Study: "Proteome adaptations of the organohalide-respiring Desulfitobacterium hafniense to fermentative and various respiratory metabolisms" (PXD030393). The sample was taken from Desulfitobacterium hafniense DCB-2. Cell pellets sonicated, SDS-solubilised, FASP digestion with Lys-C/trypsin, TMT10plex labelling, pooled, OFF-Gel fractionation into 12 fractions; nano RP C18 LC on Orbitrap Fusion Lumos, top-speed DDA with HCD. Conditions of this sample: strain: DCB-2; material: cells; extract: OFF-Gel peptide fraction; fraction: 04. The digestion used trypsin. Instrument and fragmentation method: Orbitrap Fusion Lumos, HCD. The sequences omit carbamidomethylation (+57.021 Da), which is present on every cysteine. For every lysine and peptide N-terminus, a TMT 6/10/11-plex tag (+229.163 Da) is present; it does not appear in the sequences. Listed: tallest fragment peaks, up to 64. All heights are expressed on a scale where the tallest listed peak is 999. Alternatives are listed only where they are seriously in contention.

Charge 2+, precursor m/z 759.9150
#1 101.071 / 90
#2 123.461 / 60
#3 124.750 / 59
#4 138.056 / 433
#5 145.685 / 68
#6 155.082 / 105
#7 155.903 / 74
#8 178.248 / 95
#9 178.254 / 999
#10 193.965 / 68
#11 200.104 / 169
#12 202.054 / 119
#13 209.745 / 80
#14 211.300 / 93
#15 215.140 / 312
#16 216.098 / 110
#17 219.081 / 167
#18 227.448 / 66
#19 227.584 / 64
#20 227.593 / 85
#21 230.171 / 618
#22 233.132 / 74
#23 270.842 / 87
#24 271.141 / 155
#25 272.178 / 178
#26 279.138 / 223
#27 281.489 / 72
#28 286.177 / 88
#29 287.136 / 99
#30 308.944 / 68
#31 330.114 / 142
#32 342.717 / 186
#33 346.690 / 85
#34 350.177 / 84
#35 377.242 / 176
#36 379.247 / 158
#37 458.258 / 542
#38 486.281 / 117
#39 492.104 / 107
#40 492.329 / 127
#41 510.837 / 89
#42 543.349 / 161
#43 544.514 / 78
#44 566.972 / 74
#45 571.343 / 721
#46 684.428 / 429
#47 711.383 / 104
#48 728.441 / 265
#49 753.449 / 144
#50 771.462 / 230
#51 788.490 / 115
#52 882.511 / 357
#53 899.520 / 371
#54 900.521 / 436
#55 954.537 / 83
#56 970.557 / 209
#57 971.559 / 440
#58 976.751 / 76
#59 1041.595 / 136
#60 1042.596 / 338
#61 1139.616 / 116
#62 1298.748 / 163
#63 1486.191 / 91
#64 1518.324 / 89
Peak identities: Imm-Q at 101.071, y2-CH4SO at 215.140, whole tag at 230.171, int QAA at 271.141, y2 at 279.138, y3-CH4SO at 286.177, int SQA at 287.136, y3 at 350.177, b2 at 458.258, a3 at 543.349, b3 at 571.343, b4 at 684.428, b5-H2O at 753.449, b5 at 771.462, b6 at 899.520, b7 at 970.557, b8 at 1041.595
Best hit: NNILSQAAQAM(+15.99)L (confident)
Chemical formula: C61[13C]4H112N17[15N]O21S; Precursor mass error: +5.2 ppm; Explained intensity: 38%; Cleavages seen: 9 of 11; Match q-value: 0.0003; Protein: Flagellin (Dhaf_4189, B8FTV4); Protein positions: 359-370; Taxon: Desulfitobacterium hafniense; Order not fixed by the main ion series: N1-N2, M11-L12